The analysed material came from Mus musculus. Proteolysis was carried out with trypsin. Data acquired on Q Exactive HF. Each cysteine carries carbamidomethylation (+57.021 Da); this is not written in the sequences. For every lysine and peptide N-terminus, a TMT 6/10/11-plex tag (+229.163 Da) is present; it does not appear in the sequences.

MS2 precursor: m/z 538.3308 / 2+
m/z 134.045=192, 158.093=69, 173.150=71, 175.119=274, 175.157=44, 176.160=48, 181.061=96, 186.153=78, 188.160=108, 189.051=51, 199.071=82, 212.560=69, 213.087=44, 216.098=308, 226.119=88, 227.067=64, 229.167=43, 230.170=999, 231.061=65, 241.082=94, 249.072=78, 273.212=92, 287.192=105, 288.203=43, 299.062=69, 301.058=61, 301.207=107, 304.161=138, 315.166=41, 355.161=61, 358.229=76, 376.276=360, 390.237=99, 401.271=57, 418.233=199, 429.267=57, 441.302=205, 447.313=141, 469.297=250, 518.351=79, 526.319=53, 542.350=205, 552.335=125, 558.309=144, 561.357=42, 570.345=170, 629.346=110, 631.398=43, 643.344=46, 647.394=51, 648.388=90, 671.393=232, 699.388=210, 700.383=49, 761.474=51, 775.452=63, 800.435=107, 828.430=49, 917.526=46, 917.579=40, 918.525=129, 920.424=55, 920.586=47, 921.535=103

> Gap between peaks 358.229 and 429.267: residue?
Spacing 71.038 -> alanine (A), residue mass 71.037.

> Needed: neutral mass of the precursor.
M = (m/z − 1.00728) × 2 = 1074.647 Da.

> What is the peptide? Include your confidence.
AGAEAAK 99%

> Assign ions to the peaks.
376.28  y1 +K
447.31  y2 +A
518.35  y3 +A
647.39  y4 +E
775.45  y6 +GA
301.21  b1 +A
358.23  b2 +G
429.27  b3 +A
558.31  b4 +E
629.35  b5 +A
700.38  b6 +A
273.21  a1
401.27  a3
230.17  whole tag

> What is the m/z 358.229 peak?
The peak at m/z 358.229 is assigned to b2, which represents the first 2 residues (AG), charge 1+.

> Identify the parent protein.
RNA-binding protein with multiple splicing 2 (Rbpms2, Q8VC52), residues 73 to 79 (other genes whose proteins hold it: 1).

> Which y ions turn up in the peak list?
y1, y2, y3, y4 and y6.

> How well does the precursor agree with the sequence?
From the calculated m/z, 538.3292, an error of +2.9 ppm follows.